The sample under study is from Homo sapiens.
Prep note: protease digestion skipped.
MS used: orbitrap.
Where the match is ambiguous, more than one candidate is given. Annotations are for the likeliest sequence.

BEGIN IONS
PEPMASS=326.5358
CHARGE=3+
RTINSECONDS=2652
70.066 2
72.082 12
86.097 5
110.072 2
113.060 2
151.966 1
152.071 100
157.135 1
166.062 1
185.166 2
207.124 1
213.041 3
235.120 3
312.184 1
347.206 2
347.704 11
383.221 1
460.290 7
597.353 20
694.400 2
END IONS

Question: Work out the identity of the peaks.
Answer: 597.35 [y5], 72.08 [imm(V)], 347.70 [y6(2+)], 460.29 [y4], 86.10 [imm(L/I)], 185.17 [a2], 110.07 [imm(H)], 694.40 [y6], 70.07 [imm(P)], 347.21 [y3], 383.22 [y7(2+)]

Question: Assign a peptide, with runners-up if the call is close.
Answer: VLAPHLTRA - almost certain, 99%

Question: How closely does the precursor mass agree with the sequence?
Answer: Error +3.8 ppm vs. calculated m/z 326.5345.

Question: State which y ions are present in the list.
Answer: y3, y4, y5, y6 and y7.